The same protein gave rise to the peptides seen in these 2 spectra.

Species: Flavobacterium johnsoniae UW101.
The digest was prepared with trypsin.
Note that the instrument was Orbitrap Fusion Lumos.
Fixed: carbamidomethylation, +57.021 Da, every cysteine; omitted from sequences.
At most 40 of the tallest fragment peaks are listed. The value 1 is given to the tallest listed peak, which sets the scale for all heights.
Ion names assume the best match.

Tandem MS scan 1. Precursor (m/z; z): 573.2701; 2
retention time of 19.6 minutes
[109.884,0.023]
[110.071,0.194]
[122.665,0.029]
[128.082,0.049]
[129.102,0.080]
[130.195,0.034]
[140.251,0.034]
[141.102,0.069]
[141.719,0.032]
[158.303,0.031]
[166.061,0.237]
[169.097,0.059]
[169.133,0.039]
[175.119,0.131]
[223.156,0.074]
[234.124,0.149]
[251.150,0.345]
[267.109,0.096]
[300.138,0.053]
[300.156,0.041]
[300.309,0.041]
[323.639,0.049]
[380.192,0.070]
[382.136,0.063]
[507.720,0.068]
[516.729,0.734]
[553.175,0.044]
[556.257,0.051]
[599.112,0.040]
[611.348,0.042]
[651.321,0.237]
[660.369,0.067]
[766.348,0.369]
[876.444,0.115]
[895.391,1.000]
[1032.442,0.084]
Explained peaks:
175.119: y1 +R
651.321: y5
766.348: y6 +D
895.391: y7 +E
1032.442: y8 +H
516.729: y8(2+)
251.150: b2 +IH
380.192: b3 +E
507.720: y8-H2O(2+)
223.156: a2
267.109: internal HE
382.136: internal HED
110.071: imm H
Rank 1: IHEDFQSNR (very high)

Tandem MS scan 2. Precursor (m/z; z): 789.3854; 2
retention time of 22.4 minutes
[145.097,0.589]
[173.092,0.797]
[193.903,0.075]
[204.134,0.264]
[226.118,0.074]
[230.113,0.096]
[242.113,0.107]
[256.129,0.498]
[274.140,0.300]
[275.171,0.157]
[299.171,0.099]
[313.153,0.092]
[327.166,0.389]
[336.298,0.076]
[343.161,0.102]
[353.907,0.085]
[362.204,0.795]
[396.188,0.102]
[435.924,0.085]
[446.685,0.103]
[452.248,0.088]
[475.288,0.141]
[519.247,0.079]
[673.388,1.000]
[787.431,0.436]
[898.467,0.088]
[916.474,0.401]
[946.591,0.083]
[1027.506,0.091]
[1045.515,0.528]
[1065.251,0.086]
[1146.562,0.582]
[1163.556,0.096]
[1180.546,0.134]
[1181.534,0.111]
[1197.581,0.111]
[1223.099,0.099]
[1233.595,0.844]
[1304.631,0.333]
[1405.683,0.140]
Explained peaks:
204.134: y2 +GK
275.171: y3 +A
362.204: y4 +S
475.288: y5 +L
673.388: y7 +PT
787.431: y8 +N
916.474: y9 +E
1045.515: y10 +E
1146.562: y11 +T
1233.595: y12 +S
1304.631: y13 +A
1405.683: y14 +T
173.092: b2 +TA
274.140: b3 +T
898.467: y9-H2O
1027.506: y10-H2O
256.129: b3-H2O
327.166: b4-H2O
145.097: a2
313.153: internal NPT
Rank 1: TATASTEENPTLSAGK (very high)

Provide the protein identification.
Candidate beta-1,3-glucanase Glycoside hydrolase family 16 (Fjoh_4177, A5FC91).

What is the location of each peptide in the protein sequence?
IHEDFQSNR (378-386), TATASTEENPTLSAGK (1096-1111).

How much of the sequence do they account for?
They account for 25 of the protein's 1316 residues (2%).